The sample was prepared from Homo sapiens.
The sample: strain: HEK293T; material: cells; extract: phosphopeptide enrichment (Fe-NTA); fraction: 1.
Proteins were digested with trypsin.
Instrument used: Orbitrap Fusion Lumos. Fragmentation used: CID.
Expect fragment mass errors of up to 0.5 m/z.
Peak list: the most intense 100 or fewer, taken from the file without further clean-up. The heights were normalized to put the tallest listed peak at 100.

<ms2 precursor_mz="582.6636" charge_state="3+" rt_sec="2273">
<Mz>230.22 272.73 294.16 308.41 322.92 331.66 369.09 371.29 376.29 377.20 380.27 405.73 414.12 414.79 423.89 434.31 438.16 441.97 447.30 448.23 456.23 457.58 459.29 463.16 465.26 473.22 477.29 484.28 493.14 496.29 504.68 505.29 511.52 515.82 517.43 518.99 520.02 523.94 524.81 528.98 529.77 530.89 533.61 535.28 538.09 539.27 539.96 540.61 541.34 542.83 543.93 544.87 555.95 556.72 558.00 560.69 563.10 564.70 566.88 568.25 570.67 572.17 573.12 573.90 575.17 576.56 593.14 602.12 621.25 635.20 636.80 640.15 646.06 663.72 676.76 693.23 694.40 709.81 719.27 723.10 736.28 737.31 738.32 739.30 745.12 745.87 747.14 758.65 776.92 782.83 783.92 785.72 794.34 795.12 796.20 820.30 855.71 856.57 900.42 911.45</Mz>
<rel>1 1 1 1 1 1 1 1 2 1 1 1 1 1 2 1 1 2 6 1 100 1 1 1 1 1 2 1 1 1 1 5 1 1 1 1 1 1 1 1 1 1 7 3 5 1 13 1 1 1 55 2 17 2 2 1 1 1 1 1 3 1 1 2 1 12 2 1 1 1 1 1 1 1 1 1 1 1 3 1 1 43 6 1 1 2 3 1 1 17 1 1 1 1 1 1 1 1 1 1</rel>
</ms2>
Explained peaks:
y1: 376.29
y2: 477.29
y4: 737.31
b5-H3PO4++: 456.23
precursor-H2O+++: 576.56
y1 isotope: 377.20
y4 isotope: 738.32
Rank 1: [TMT6plex]-K[TMT6plex]GPST[Phospho]PYTK[TMT6plex]
Estimated probability: 95%
Lower-ranked matches: -
Modifications: a TMT 6/10/11-plex tag on the N-terminus, a TMT 6/10/11-plex tag on K1, phosphorylation on T5 and a TMT 6/10/11-plex tag on K9; Elemental formula: C68[13C]12H132N14[15N]3O23P; Monoisotopic mass: 1744.9733 Da; Precursor error: -2.5 ppm; Explained intensity: 45%; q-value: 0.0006; Measured neutral mass: 1744.969 Da; Order taken from the database: K1-T5, P6-Y7